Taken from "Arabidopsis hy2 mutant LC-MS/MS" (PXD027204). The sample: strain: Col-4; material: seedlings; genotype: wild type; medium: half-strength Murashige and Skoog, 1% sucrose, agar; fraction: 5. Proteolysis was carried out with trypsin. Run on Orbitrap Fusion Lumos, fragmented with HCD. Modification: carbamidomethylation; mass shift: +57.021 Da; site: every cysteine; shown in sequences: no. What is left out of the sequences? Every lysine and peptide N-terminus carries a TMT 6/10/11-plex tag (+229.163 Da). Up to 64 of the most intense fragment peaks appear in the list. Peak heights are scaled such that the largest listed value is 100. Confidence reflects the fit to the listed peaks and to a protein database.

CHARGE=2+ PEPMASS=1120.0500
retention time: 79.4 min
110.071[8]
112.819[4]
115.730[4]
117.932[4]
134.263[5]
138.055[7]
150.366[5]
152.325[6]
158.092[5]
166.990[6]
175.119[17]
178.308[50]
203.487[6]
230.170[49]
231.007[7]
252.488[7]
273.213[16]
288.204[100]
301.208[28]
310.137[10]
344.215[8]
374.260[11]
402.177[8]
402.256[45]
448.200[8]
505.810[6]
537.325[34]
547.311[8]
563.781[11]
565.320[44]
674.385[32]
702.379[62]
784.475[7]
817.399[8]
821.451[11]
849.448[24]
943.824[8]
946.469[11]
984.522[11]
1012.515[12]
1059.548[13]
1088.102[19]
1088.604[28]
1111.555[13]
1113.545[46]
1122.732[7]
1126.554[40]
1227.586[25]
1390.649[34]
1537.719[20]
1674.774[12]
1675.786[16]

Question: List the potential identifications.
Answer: {"ATYHFYNPAQNNWDLR": 0.99}

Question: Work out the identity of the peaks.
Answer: 175.119: y1; 288.204: y2; 817.399: y6; 1113.545: y9; 1227.586: y10; 1390.649: y11; 1537.719: y12; 1674.774: y13; 301.208: b1; 402.256: b2; 565.320: b3; 702.379: b4; 849.448: b5; 1012.515: b6; 1126.554: b7; 158.092: y1-NH3; 547.311: b3-H2O; 273.213: a1; 374.260: a2; 537.325: a3; 674.385: a4; 821.451: a5; 984.522: a6; 402.177: internal TYH; 448.200: internal YHF; 110.071: imm H; 230.170: cleaved tag; 1675.786: y13 isotope

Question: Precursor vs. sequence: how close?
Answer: The calculated m/z comes out at 1120.0477, for an error of +2.0 ppm.

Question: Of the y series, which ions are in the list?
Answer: y1, y2, y6, y9, y10, y11, y12 and y13.

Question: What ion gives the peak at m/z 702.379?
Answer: Peak at m/z 702.379, assigned b4: the first 4 residues (ATYH), charge 1+.

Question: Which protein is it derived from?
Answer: Hevein-like preproprotein (HEL, P43082), residues 79 to 94; it is shared, with other genes numbering 1.